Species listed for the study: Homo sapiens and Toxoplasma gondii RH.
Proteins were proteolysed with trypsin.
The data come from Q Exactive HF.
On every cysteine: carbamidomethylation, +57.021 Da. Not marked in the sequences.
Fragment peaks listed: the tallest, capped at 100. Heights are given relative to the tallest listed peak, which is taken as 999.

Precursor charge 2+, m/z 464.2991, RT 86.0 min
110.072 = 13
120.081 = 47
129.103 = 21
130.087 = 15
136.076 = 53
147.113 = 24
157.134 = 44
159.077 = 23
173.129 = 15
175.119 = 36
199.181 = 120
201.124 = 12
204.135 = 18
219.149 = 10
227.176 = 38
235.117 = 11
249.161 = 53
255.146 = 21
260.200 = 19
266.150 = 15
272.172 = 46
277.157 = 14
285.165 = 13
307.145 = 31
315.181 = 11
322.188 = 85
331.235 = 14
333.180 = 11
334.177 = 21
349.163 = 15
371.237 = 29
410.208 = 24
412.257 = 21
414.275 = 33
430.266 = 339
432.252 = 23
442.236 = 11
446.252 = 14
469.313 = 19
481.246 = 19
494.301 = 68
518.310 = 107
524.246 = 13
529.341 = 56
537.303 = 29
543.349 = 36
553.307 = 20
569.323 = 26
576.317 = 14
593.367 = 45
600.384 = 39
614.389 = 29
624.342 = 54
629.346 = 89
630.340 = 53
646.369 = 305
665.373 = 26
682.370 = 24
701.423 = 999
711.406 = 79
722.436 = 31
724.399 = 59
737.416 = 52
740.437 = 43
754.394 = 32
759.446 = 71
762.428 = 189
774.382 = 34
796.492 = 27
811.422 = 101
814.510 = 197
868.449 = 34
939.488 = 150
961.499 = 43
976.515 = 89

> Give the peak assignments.
y1 at 147.113; y4 at 430.266; y5 at 543.349; y6 at 614.389; y7 at 701.423; y8 at 814.510; b2 at 227.176; y1-H2O at 129.103; y1-NH3 at 130.087; y4-H2O at 412.257; y8-H2O at 796.492; a2 at 199.181

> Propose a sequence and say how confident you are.
1) LLSALPSVK 0.99

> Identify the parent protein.
ribose-5-phosphate isomerase (BN1205_092300, B9QKE6, Toxoplasma gondii), residues 156 to 164.

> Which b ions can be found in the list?
b2.